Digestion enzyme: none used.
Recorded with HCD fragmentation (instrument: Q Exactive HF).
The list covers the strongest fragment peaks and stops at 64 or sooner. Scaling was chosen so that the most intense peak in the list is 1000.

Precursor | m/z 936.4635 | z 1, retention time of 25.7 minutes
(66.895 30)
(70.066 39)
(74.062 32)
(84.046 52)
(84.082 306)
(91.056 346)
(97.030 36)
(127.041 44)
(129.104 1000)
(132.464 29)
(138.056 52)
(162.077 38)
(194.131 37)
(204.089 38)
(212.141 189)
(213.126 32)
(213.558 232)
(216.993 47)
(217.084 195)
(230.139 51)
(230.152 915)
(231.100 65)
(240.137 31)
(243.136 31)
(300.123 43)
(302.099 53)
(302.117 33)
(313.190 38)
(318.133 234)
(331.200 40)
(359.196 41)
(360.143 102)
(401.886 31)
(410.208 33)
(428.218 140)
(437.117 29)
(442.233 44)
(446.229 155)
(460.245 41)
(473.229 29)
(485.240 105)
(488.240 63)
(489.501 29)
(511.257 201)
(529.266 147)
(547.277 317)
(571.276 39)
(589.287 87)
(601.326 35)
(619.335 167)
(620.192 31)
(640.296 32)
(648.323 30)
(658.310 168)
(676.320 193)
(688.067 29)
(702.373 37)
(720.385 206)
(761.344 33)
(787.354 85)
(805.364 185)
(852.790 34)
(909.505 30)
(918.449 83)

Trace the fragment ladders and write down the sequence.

For precursor m/z 936.4635 and charge 1+: neutral mass 935.456 Da.

b fragments, read from the N-terminus, starting with one proton (1.007):
b2 217.084: +216.077 = possibly C + L/I, or D + T, or E + S (order not shown)
b3 318.133: +101.049 = T
b4 446.229: +128.096 = K
b5 547.277: +101.048 = T
b6 676.320: +129.043 = E
b7 805.364: +129.044 = E
Delta (MH+ - H2O - last b): 113.09 = L/I

Putting the steps together: [216.077 Da]TKTEEL. This is not a full sequence. Read L as L or I.

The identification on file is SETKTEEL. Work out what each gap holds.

The gap of 216.077 is SE, calculated 216.075.
Its calculated mass is 935.445 Da, and the precursor gives 935.456.

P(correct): 99%
Annotation: 74.062: immonium T, 84.046: immonium E-H2O, 84.082: immonium K-NH3, 217.084: b2, 243.136: y2-H2O, 313.190: int(TKT-H2O), 318.133: b3, 331.200: int(TKT), 359.196: int(ETK), 360.143: int(TEE), 428.218: b4-H2O, 446.229: b4, 460.245: int(ETKT), 473.229: y4-H2O, 488.240: int(KTEE), 529.266: b5-H2O, 547.277: b5, 601.326: y5-H2O, 619.335: y5, 648.323: a6, 658.310: b6-H2O, 676.320: b6, 702.373: y6-H2O, 720.385: y6, 787.354: b7-H2O, 805.364: b7, 918.449: prec-H2O